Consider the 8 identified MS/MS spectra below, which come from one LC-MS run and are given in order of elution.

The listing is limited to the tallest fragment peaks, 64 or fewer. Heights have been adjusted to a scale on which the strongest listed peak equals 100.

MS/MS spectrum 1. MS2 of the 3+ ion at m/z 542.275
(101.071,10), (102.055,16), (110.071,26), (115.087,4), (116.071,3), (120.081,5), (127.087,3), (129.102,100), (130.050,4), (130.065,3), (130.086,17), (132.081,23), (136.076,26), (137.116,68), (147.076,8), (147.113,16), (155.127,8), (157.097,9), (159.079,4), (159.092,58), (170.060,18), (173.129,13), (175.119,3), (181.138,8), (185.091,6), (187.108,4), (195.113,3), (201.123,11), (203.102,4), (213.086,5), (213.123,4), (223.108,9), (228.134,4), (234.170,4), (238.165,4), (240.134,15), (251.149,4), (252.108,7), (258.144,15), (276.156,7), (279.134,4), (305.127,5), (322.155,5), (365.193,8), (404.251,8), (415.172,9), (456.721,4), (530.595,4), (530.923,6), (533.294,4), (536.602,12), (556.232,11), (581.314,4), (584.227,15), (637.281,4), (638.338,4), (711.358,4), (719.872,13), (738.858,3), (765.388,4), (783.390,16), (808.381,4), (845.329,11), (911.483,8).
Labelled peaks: 147.113 is y1, 276.156 is y2, 404.251 is y3, 533.294 is y4, 783.390 is y6, 911.483 is y7, 581.314 is y9++, 638.338 is y10++, 719.872 is y11++, 129.102 is y1-H2O, 130.086 is y1-NH3, 258.144 is y2-H2O, 711.358 is y11-NH3++, 584.227 is b4-NH3, 456.721 is b7-NH3++, 322.155 is a2, 536.602 is parent-NH3+++, 365.193 is internal NHI, 415.172 is internal YNH, 102.055 is immonium E, 110.071 is immonium H, 136.076 is immonium Y, 159.092 is immonium W
Possible peptides:
#1 WYNHIKSYEKEK | 99%
Backbone bonds with an ion: 9 of 11
Taxon: Homo sapiens

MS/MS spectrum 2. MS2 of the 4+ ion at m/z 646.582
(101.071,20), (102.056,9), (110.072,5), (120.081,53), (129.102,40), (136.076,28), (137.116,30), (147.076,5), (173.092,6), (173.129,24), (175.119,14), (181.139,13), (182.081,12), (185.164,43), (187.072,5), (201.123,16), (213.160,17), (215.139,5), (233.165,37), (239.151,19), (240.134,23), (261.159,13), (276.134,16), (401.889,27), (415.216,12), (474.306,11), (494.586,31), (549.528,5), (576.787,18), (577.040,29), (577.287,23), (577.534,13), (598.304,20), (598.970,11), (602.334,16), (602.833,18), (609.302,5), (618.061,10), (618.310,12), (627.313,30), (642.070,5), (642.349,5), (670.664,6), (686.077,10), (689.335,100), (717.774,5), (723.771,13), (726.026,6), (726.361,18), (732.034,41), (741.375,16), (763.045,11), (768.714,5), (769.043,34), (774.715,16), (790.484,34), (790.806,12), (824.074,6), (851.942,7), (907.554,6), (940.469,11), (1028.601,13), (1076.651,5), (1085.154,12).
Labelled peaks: 175.119 is y1, 474.306 is y4, 602.334 is y11++, 401.889 is y11+++, 741.375 is y13++, 494.586 is y13+++, 598.304 is y16+++, 940.469 is y17++, 627.313 is y17+++, 689.335 is y19+++, 732.034 is y20+++, 774.715 is y21+++, 618.061 is y22++++, 261.159 is b2, 233.165 is a2, 642.070 is parent-NH3++++, 185.164 is internal IV-CO, 187.072 is internal GE, 213.160 is internal IV, 276.134 is internal FQ, 415.216 is internal SDIV, 101.071 is immonium Q, 102.056 is immonium E, 120.081 is immonium F, 136.076 is immonium Y, 602.833 is y11++ isotope, 618.310 is y22++++ isotope
Possible peptides:
#1 IFQKGESPVDYDGGRTRSDIVSR with an M+1 precursor | 90%
Backbone bonds with an ion: 10 of 22
Taxon: Homo sapiens

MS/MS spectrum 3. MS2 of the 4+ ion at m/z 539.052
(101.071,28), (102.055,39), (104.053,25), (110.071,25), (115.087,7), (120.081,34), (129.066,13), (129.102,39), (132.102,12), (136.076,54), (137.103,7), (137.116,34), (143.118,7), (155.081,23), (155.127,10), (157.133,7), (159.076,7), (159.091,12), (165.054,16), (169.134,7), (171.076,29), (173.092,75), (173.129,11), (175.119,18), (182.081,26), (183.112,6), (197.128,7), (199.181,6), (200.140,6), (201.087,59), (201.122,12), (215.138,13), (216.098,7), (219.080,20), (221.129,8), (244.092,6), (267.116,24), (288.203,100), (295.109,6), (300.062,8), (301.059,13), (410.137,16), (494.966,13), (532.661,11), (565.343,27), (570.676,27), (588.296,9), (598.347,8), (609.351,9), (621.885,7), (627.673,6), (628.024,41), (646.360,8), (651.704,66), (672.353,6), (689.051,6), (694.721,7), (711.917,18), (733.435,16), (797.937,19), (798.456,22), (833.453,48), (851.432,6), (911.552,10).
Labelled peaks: 175.119 is y1, 288.203 is y2, 494.966 is y13+++, 532.661 is y14+++, 570.676 is y15+++, 628.024 is y17+++, 651.704 is y18+++, 694.721 is y19+++, 201.087 is b2, 798.456 is y6-H2O, 733.435 is y13-NH3++, 173.092 is a2, 244.092 is internal AGD, 102.055 is immonium E
Possible peptides:
#1 AEAGDNLGALVRGLKREDLR | 90%
Backbone bonds with an ion: 8 of 19
Taxon: Homo sapiens

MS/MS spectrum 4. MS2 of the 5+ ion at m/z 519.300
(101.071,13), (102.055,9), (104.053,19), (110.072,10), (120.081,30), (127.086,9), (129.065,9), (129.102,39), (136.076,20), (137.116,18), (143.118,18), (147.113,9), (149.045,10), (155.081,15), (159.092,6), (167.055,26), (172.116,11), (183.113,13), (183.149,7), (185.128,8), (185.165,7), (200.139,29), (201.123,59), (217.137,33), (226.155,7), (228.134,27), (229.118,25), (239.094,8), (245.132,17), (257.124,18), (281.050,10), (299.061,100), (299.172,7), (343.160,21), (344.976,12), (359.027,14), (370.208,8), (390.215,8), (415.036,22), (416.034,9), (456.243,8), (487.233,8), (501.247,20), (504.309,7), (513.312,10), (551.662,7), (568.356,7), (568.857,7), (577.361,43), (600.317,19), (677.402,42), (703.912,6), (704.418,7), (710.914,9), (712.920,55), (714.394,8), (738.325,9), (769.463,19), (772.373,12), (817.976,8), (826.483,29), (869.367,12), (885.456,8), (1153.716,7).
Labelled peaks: 147.113 is y1, 1153.716 is y11, 577.361 is y11++, 677.402 is y13++, 712.920 is y14++, 769.463 is y15++, 513.312 is y15+++, 826.483 is y16++, 245.132 is b2, 501.247 is b5, 600.317 is b6, 129.102 is y1-H2O, 703.912 is y14-H2O++, 817.976 is y16-NH3++, 217.137 is a2, 228.134 is internal AGV, 257.124 is internal AGQ, 299.172 is internal NLA, 343.160 is internal DIN, 370.208 is internal IAGQ, 456.243 is internal QVLD, 101.071 is immonium Q, 102.055 is immonium E, 104.053 is immonium M, 704.418 is y14-H2O++ isotope
Possible peptides:
#1 MIAGQVLDINLAAEPKVNRGKAGVK | 90%
Backbone bonds with an ion: 9 of 24
Taxon: Homo sapiens

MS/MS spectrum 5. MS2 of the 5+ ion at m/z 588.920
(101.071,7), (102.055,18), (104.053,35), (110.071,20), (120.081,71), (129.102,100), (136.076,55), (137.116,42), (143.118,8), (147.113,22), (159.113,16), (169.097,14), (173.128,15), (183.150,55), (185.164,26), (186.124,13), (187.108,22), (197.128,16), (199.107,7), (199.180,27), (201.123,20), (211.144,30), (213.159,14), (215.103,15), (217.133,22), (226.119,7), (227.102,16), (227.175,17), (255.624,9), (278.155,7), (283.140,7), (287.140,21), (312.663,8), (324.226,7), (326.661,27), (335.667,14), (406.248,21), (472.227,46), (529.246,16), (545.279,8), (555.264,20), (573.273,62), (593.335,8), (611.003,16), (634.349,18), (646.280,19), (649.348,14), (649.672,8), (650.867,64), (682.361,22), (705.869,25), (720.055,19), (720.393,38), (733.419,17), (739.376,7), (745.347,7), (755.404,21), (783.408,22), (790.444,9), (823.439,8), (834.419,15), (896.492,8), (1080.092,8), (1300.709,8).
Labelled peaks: 147.113 is y1, 278.155 is y2, 406.248 is y3, 733.419 is y6, 650.867 is y11++, 823.439 is y14++, 611.003 is y16+++, 649.348 is y17+++, 682.361 is y18+++, 720.055 is y19+++, 472.227 is b4, 573.273 is b5, 287.140 is b5++, 335.667 is b6++, 783.408 is b7, 896.492 is b8, 705.869 is b13++, 755.404 is b14++, 129.102 is y1-H2O, 593.335 is y10-H2O++, 555.264 is b5-H2O, 326.661 is b6-H2O++, 545.279 is a5, 324.226 is internal PIL, 102.055 is immonium E, 104.053 is immonium M, 720.393 is y19+++ isotope
Possible peptides:
#1 NRSNTPILVDGKDVMPEVNKVLDKMK | 99%
Backbone bonds with an ion: 15 of 25
Taxon: Homo sapiens

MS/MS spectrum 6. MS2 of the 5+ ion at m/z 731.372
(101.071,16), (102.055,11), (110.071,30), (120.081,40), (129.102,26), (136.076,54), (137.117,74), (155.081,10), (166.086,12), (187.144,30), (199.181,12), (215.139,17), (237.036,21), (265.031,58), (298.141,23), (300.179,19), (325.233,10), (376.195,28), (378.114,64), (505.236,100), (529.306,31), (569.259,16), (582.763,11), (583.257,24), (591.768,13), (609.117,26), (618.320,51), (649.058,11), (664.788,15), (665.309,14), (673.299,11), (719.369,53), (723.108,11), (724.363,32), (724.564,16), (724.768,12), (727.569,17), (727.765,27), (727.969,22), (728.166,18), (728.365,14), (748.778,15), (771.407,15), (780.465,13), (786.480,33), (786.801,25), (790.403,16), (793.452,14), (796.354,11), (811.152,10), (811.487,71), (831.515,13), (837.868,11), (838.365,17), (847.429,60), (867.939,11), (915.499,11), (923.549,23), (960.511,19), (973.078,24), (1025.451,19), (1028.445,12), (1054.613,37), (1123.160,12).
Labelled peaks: 376.195 is y3, 505.236 is y4, 618.320 is y5, 719.369 is y6, 790.403 is y7, 847.429 is y8, 960.511 is y9, 793.452 is y14++, 529.306 is y14+++, 591.768 is b11++, 673.299 is b12++, 1028.445 is b10-NH3, 582.763 is b11-H2O++, 583.257 is b11-NH3++, 664.788 is b12-NH3++, 796.354 is b14-H2O++, 1025.451 is b18-NH3++, 101.071 is a1, 727.569 is parent-H2O^5, 727.765 is parent-NH3^5, 102.055 is immonium E, 110.071 is immonium H, 136.076 is immonium Y, 727.969 is parent-NH3^5 isotope, 728.166 is parent-NH3^5 2nd isotope, 728.365 is parent-NH3^5 3rd isotope
Possible peptides:
#1 QGPGPSRDYSHYYTTIQDLRDKILGATIENSR with an M+1 precursor | 90%
Backbone bonds with an ion: 10 of 31
Taxon: Homo sapiens

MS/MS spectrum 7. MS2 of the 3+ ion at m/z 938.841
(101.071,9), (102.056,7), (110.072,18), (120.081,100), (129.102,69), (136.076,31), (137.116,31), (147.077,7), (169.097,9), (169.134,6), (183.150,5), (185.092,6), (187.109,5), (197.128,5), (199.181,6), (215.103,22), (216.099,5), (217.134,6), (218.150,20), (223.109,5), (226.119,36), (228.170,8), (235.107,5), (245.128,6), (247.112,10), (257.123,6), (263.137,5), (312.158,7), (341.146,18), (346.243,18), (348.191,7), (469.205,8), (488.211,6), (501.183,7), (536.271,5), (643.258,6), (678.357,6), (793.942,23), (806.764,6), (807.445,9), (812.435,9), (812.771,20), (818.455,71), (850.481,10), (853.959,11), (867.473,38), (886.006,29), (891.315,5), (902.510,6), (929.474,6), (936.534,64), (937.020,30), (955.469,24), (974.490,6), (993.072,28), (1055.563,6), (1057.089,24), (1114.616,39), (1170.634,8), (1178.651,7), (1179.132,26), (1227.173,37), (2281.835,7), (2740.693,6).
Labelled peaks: 218.150 is y2, 346.243 is y3, 793.942 is y15++, 850.481 is y16++, 886.006 is y17++, 936.534 is y18++, 993.072 is y19++, 1057.089 is y20++, 1114.616 is y21++, 1178.651 is y22++, 1227.173 is y23++, 818.455 is y23+++, 867.473 is y24+++, 215.103 is b2, 129.102 is y1-H2O, 187.109 is a2, 341.146 is internal PQD, 469.205 is internal PQDQ, 488.211 is internal DFPQ, 101.071 is immonium Q, 102.056 is immonium E, 120.081 is immonium F
Possible peptides:
#1 VDFPQDQLTALTGRIQEAGTEVVKAK | 90%
Backbone bonds with an ion: 12 of 25
Taxon: Homo sapiens

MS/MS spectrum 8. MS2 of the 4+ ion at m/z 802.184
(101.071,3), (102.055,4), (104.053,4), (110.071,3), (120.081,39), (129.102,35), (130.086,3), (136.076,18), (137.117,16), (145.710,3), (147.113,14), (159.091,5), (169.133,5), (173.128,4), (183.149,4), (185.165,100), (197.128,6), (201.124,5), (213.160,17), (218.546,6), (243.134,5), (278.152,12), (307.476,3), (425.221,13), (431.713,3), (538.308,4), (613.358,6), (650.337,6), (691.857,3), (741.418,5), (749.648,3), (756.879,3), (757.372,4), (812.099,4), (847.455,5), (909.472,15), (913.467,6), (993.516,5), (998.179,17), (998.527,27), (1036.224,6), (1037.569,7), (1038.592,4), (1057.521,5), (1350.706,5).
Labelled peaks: 147.113 is y1, 278.152 is y2, 425.221 is y3, 538.308 is y4, 909.472 is y7, 1037.569 is y8, 847.455 is y14++, 812.099 is y20+++, 998.179 is y25+++, 213.160 is b2, 129.102 is y1-H2O, 130.086 is y1-NH3, 185.165 is a2, 243.134 is internal LE, 101.071 is immonium Q, 102.055 is immonium E, 104.053 is immonium M, 120.081 is immonium F
Possible peptides:
#1 VIDDTNITRLQLETEIEALKEELLFMK with an M+1 precursor | 85%
Backbone bonds with an ion: 9 of 26
Taxon: Homo sapiens

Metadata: The sample material stems from Homo sapiens. The study combines limited proteolysis with SILAC to find proteins whose conformation differs between the non-tumorigenic breast epithelial cell line MCF-10A and the breast cancer cell line MCF-7. Lysates from the two labelled cell lines were mixed and digested either with proteinase K then trypsin, or with trypsin alone. MCF-7 versus MCF-7 mixes served as a null control. Conditions of this sample: strain: MCF-7; material: cell lysate; method: SILAC, Q Exactive; silac pair: MCF-7 vs MCF-7 control. The proteins had been digested by trypsin. Precursors were fragmented using HCD.